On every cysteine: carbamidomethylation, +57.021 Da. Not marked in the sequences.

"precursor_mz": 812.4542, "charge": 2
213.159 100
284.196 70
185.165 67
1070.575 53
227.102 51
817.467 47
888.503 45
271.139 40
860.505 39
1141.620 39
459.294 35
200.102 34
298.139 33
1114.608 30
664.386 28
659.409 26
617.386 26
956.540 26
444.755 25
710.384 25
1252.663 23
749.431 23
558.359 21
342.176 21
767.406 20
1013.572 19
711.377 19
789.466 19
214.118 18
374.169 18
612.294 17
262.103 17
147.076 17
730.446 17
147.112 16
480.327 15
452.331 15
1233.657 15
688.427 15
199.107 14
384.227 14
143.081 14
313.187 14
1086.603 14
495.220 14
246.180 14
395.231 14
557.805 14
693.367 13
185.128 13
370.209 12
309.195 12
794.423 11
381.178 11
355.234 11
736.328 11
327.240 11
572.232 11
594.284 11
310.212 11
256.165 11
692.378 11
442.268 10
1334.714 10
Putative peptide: VLAAQAGGPEATVNVVK [high]
Modifications: none | Chemical formula: C71H122N20O23 | Precursor mass error: -3.3 ppm | Bonds covered: 13 of 16 | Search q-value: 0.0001 | Species: Madurella mycetomatis | Observed mass: 1622.894 Da | Order not fixed by the main ion series: V1-L2, P9-E10, N14-V15
Assigned peaks:
147.112  y1
185.165  a2
213.159  b2
246.180  y2
256.165  int LAA
271.139  int AAQ
284.196  b3
298.139  int PEA
313.187  int VNV
327.240  y3-H2O
342.176  int AAQA
355.234  b4
442.268  y4-NH3
459.294  y4
558.359  y5
612.294  int PEATVN
659.409  y6
730.446  y7
956.540  y9
1013.572  y10
1070.575  y11
1141.620  y12
1252.663  y13-NH3

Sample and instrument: The sample material stems from Madurella mycetomatis. Digestion of the proteins employed trypsin. The spectra come from Q Exactive, and fragmentation was by HCD.